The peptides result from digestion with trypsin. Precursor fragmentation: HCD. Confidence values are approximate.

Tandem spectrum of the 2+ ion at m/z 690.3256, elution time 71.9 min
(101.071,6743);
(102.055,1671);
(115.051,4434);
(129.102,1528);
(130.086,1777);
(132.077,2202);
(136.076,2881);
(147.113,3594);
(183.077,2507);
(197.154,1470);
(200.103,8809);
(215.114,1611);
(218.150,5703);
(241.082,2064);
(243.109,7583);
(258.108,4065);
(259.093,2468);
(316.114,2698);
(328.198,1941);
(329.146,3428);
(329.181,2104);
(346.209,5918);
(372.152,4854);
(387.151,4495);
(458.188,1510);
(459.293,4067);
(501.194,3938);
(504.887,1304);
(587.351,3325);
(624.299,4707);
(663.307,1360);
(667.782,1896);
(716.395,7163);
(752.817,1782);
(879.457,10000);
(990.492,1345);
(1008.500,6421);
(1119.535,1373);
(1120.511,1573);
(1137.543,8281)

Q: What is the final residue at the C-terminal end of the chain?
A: Residue: lysine (K).

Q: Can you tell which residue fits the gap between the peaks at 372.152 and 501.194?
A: The peaks are 129.042 apart, matching glutamate (E) with residue mass 129.043.

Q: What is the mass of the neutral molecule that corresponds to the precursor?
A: 1378.637 Da [(m/z − 1.00728) × 2].

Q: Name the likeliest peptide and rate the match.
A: (+43.01)-AQEEYEQIQAK [almost certain]

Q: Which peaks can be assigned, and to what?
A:
101.071,Q immonium
102.055,E immonium
115.051,b1
129.102,y1-H2O
130.086,y1-NH3
136.076,Y immonium
147.113,y1
200.103,internal QA
215.114,a2
218.150,y2
241.082,internal EE-H2O
243.109,b2
258.108,internal QE
259.093,internal EE
328.198,y3-H2O
329.181,y3-NH3
346.209,y3
372.152,b3
387.151,internal QEE
459.293,y4
501.194,b4
587.351,y5
624.299,y10-H2O++
716.395,y6
879.457,y7
990.492,y8-H2O
1008.500,y8
1119.535,y9-H2O
1120.511,y9-NH3
1137.543,y9

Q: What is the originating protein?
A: Thyroid transcription factor 1-associated protein 26 (CCDC59, Q9P031), residues 172 to 182.

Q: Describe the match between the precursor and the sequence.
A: Compared with the calculated m/z (690.3255), the error amounts to +0.1 ppm.

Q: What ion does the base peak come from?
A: The m/z 879.457 peak is y7, meaning the last 7 residues (YEQIQAK), charge 1+.

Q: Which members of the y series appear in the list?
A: y1, y2, y3, y4, y5, y6, y7, y8 and y9.